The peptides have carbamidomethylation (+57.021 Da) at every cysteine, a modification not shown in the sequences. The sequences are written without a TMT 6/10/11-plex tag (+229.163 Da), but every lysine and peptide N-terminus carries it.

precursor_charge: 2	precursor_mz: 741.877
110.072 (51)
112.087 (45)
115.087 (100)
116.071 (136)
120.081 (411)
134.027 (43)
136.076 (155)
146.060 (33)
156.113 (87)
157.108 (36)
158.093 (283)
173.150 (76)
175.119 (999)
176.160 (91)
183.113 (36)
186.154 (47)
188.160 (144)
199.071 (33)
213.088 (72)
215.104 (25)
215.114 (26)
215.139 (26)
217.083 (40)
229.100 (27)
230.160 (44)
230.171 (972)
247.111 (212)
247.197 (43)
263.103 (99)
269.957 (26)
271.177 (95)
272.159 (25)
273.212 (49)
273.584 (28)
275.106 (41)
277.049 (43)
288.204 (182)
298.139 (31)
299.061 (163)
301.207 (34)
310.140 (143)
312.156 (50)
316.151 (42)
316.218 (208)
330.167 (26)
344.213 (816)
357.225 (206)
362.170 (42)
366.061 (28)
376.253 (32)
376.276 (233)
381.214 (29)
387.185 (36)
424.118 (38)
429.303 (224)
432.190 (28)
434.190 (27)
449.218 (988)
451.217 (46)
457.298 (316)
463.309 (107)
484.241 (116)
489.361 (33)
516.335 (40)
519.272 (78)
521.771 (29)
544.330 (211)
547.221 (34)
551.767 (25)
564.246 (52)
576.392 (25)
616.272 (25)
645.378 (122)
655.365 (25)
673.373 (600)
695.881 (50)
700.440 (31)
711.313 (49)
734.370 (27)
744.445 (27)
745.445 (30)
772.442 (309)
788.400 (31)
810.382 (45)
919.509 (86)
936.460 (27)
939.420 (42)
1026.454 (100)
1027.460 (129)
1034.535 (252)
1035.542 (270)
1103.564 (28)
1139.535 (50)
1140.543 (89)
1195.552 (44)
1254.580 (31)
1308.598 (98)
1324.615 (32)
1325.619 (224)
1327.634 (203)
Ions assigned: none made
Interpretation: no reliable match
Precursor neutral mass: 1481.739 Da

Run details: The sample was prepared from Mus musculus. Sample details: strain: C57BL/6 background; material: tibialis anterior muscle; health: mixed: healthy and Duchenne muscular dystrophy models; time: 80 weeks of age; multiplexed genotypes: wild type, mdx, mdx52 (3 mice each); fraction: IEF fraction 10. Peptides were produced with trypsin as the protease. Acquisition details: instrument Q Exactive, fragmentation HCD.